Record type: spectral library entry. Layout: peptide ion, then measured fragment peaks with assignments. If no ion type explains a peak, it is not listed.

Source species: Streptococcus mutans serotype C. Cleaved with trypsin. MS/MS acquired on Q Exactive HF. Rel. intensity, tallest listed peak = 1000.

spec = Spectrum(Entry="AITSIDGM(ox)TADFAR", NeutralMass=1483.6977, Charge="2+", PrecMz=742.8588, moz=np.array([120.081, 157.134, 171.077, 175.119, 185.129, 189.087, 286.177, 355.198, 393.225, 417.199, 680.335, 820.391, 884.390, 935.419, 999.413, 1112.493, 1135.536, 1199.541, 1236.591, 1300.591]), i=np.array([152, 1000, 174, 159, 834, 112, 131, 419, 419, 91, 368, 615, 378, 858, 924, 106, 341, 188, 276, 173]), annotation=["imm(F)", "a2", "internal TS-H2O", "y1", "b2", "internal TS", "b3", "b4-H2O", "y3", "internal TSID", "y6", "y8-CH4SO", "y8", "y9-CH4SO", "y9", "y10", "y11-CH4SO", "y11", "y12-CH4SO", "y12"])
P(correct): 99%

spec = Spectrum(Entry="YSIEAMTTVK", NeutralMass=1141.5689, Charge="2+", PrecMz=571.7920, moz=np.array([84.081, 86.097, 129.102, 136.076, 137.081, 147.113, 173.128, 201.123, 223.108, 233.093, 246.181, 251.103, 346.176, 347.227, 448.277, 579.317, 650.352, 761.372, 779.397, 892.469, 979.504]), i=np.array([64, 1000, 59, 810, 33, 39, 122, 57, 293, 50, 45, 143, 37, 59, 46, 54, 215, 54, 307, 166, 170]), annotation=["imm(K-NH3)", "imm(L/I)", "y1-H2O", "imm(Y)", "imm(Y)+i", "y1", "internal SI-CO", "internal SI", "a2", "b2-H2O", "y2", "b2", "b3-H2O", "y3", "y4", "y5", "y6", "y7-H2O", "y7", "y8", "y9"])
P(correct): 99%

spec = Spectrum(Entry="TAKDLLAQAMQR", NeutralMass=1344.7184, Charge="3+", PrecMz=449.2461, moz=np.array([101.071, 104.053, 145.098, 157.134, 158.092, 173.091, 175.119, 185.129, 200.104, 244.129, 286.152, 303.178, 357.213, 416.211, 434.217, 470.296, 505.255, 529.300, 616.283, 633.312, 642.380, 704.353, 713.421]), i=np.array([417, 205, 241, 179, 68, 63, 499, 122, 67, 64, 196, 213, 97, 109, 472, 98, 1000, 361, 379, 421, 240, 394, 72]), annotation=["imm(Q)", "imm(M)", "a2", "internal LA-CO", "y1-NH3", "b2", "y1", "internal LA", "internal AQ", "internal KD", "y2-NH3", "y2", "b7^2", "b4", "y3", "internal KDLL", "y4", "b5", "y5-NH3", "y5", "b6", "y6", "b7"])
P(correct): 99%

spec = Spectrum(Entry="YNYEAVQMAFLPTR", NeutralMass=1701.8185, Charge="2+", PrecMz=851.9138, moz=np.array([120.081, 136.075, 143.117, 171.112, 175.119, 183.149, 211.143, 250.119, 261.087, 278.113, 293.111, 356.194, 364.149, 373.218, 407.155, 441.179, 478.194, 486.303, 553.191, 633.368, 704.411, 835.449, 946.489, 963.508, 1062.573, 1133.614, 1262.640, 1425.723]), i=np.array([75, 1000, 44, 60, 175, 249, 188, 183, 93, 901, 177, 200, 242, 639, 71, 91, 159, 300, 76, 219, 390, 542, 135, 964, 694, 737, 445, 292]), annotation=["imm(F)", "imm(Y)", "internal AV-CO", "internal AV", "y1", "internal LP-CO", "internal LP", "a2", "b2-NH3", "b2", "internal YE", "y3-NH3", "internal YEA", "y3", "internal NYE", "b3", "internal NYEA", "y4", "b4-NH3", "y5", "y6", "y7", "y8-NH3", "y8", "y9", "y10", "y11", "y12"])
P(correct): 99%